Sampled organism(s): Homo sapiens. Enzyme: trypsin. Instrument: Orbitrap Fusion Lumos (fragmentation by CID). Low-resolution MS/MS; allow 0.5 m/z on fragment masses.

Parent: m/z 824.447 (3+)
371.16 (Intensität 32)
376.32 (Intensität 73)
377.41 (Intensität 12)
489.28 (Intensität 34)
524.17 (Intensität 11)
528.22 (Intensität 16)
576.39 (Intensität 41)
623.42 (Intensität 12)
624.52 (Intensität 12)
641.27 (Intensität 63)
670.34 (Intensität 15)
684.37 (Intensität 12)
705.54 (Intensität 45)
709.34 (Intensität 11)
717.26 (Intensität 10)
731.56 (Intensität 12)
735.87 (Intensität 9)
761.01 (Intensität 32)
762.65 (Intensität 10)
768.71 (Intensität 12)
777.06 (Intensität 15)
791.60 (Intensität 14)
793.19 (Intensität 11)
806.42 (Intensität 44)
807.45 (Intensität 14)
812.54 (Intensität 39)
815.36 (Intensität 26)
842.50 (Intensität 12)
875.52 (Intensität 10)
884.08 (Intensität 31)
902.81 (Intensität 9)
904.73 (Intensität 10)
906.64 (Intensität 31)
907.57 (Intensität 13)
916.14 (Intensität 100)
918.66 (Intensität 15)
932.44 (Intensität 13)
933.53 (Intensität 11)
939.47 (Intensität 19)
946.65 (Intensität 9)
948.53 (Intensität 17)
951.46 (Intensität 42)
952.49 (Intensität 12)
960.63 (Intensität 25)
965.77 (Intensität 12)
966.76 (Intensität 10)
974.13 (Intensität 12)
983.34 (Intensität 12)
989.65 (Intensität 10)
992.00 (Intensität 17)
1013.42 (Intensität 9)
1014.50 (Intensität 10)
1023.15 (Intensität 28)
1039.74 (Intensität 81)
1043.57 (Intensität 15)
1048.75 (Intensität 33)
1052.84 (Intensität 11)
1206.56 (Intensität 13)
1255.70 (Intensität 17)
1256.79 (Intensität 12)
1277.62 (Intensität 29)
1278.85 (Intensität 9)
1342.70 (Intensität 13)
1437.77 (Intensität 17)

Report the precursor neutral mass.
2470.319 Da, where the mass equals 3 times (m/z − 1.00728).

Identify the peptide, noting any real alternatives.
- EIAIDVPNVSWSDIGGLESIK[TMT6plex] (99%)

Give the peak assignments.
916.14 [y_15++], 1039.74 [b_20-H2O++], 376.32 [y_1], 641.27 [b_6], 705.54 [y_4], 951.46 [b_9], 576.39 [y_3], 489.28 [y_2], 1048.75 [b_20++], 761.01 [y_12++], 884.08 [b_17++], 1023.15 [y_17++], 939.47 [b_18-H2O++], 992.00 [b_19++], 948.53 [b_18++], 1206.56 [b_11-H2O], 932.44 [y_7], 952.49 [b_9 iso1], 965.77 [y_16++], 377.41 [y_1 iso1], 524.17 [b_5-H2O], 875.52 [y_6], 717.26 [y_11++]

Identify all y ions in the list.
y1, y2, y3, y4, y6, y7, y11, y12, y15, y16 and y17.

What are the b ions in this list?
b6, b9, b17, b18, b19 and b20.

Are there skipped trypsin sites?
Zero missed sites.